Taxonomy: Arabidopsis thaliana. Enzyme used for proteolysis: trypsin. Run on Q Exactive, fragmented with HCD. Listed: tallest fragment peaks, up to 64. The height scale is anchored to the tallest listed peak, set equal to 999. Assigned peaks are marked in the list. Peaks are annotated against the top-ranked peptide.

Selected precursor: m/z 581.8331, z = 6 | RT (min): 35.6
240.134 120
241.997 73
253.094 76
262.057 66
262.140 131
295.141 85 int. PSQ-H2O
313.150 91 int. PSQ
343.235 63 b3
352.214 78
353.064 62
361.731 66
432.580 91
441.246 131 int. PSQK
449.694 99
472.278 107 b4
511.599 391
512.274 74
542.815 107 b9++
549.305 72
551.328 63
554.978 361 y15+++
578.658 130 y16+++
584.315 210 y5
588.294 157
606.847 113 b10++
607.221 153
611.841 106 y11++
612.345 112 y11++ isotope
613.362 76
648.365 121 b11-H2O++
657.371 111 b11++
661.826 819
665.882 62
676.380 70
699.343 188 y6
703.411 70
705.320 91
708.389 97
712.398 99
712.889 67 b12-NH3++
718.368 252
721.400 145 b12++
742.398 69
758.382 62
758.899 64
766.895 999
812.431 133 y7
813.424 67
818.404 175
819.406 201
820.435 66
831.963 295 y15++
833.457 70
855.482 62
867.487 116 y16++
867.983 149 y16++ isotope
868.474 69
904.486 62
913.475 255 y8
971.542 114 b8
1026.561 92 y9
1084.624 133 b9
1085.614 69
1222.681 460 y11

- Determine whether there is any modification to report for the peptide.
  No modification to report.

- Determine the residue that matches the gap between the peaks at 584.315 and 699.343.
  Gap 115.028: aspartate (D), residue mass 115.027.

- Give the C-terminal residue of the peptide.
  K (lysine).

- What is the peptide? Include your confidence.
  TKLEKEELLQTQLVVAPSQKPVITIDHQATK
Match confidence: confident, 99%

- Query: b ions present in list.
  b3, b4, b8, b9, b10, b11 and b12.